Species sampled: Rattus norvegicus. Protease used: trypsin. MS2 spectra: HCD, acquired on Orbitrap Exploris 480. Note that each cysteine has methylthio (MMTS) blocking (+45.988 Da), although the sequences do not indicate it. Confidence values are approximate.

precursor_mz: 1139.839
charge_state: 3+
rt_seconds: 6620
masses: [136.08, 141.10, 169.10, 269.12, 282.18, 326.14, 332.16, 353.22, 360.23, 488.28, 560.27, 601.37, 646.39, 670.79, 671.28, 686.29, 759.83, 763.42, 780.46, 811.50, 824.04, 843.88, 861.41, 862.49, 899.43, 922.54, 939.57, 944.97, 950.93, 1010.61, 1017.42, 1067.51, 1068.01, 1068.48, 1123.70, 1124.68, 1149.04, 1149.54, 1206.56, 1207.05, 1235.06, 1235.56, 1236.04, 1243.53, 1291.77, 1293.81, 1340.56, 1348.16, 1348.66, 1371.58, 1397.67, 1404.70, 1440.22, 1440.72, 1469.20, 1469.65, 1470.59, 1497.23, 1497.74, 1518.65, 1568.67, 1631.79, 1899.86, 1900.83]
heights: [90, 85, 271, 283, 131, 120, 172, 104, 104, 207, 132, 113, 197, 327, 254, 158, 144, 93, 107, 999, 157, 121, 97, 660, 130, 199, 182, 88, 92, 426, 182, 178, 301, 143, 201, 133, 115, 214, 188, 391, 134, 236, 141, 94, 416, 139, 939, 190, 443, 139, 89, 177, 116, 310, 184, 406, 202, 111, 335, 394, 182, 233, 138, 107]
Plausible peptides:
  LCM[Oxidation]AALSHQPQEFPAYVEPTNDEICEAFR - 90%
Mods: oxidation on M3
Elemental formula: C147H221N37O47S5
Calculated mass: 3416.4644 Da
Matched intensity: 21%
Bonds covered: 6 of 28
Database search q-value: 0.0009
Protein match: Vitamin D-binding protein (Gc, P04276)
Protein's organism: Rattus norvegicus
Observed mass: 3416.495 Da
Fragment ions:
  136.08 imm. Y
  332.16 int PAY
  560.27 int PAYVE
  670.79 y(11)²⁺
  686.29 b(12)²⁺
  759.83 b(13)²⁺
  843.88 b(15)²⁺
  1017.42 b(9)
  1340.56 y(11)
  1371.58 b(12)
  1518.65 b(13)
  1568.67 y(13)